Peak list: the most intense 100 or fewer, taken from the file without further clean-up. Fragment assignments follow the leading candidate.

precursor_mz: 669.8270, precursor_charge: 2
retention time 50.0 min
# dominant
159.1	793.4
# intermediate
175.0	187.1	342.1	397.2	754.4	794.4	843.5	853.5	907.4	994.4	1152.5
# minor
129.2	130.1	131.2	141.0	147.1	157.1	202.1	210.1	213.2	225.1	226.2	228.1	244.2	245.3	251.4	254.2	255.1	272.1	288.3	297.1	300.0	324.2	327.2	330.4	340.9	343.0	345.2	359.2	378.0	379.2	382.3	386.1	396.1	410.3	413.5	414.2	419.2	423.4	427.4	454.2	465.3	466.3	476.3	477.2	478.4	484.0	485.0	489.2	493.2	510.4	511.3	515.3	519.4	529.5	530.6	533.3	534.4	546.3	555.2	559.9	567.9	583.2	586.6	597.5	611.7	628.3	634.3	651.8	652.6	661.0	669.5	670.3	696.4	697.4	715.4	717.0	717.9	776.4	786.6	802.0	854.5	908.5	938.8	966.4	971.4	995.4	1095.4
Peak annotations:
* 175.0 = y1
* 288.3 = y2
* 419.2 = y3
* 533.3 = y4
* 696.4 = y5
* 793.4 = y6
* 397.2 = y6++
* 907.4 = y7
* 994.4 = y8
* 1095.4 = y9
* 1152.5 = y10
* 187.1 = b2
* 244.2 = b3
* 345.2 = b4
* 546.3 = b6
* 157.1 = y1-H2O
* 515.3 = y4-H2O
* 776.4 = y6-NH3
* 327.2 = b4-H2O
* 414.2 = b5-H2O
* 159.1 = a2
* 534.4 = y4 isotope
* 697.4 = y5 isotope
* 794.4 = y6 isotope
* 908.5 = y7 isotope
* 995.4 = y8 isotope
Best candidate: SVGTSNPYNMIR
Match probability: 99%
PTMs: none
Elemental formula: C56H91N17O19S
Monoisotopic mass: 1337.6398 Da
Matched intensity: 52%
Backbone bonds with an ion: 10 of 11
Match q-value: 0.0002
Neutral mass: 1337.639 Da
Stretches of unproven order: S1-V2

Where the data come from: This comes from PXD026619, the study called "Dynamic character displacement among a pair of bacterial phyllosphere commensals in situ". Species listed for the study: Rhizobium sp. Leaf68 and Sphingomonas sp. Leaf257. The proteins had been digested by trypsin. Instrument: Orbitrap Fusion, HCD. MS2 resolution: low (0.5 m/z tolerance).